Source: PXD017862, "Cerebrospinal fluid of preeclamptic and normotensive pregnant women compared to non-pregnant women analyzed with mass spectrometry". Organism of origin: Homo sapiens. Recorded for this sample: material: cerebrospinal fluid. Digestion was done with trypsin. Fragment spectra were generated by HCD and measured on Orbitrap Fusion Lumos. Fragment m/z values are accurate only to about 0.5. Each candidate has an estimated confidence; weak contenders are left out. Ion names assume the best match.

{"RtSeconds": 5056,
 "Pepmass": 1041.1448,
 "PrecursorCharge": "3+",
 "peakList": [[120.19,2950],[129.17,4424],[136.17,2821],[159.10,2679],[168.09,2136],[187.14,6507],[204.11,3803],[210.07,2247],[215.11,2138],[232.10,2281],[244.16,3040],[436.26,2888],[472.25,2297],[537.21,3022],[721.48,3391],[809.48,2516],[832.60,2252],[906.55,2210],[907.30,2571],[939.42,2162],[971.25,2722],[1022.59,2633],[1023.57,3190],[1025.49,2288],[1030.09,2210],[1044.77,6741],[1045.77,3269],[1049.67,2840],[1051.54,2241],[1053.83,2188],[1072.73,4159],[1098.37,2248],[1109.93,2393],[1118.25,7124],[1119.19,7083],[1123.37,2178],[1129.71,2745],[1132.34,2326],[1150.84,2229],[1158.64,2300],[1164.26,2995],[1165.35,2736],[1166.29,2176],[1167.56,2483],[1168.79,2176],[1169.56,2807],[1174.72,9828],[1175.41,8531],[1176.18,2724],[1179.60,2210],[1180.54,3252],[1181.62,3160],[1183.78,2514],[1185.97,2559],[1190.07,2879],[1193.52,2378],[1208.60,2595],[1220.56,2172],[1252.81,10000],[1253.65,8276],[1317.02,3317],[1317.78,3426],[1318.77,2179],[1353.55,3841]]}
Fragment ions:
* 120.19 = Imm-F
* 129.17 = y1-H2O+
* 159.10 = Imm-W
* 187.14 = b2+
* 436.26 = y4+
* 472.25 = b5-NH3+
* 537.21 = y5+
* 721.48 = y7+
* 907.30 = y15++
* 971.25 = y16++
* 1022.59 = y9+
* 1044.77 = y17++
* 1118.25 = y18++
* 1169.56 = y10+
* 1174.72 = y19++
* 1252.81 = y21++
* 1317.02 = y22++
Best hit: GECQAEGVLFFQGDREWFWDLATGTMK (0.99)
Modified residues: none | Precursor error: +0.5 ppm | Intensity explained: 35% | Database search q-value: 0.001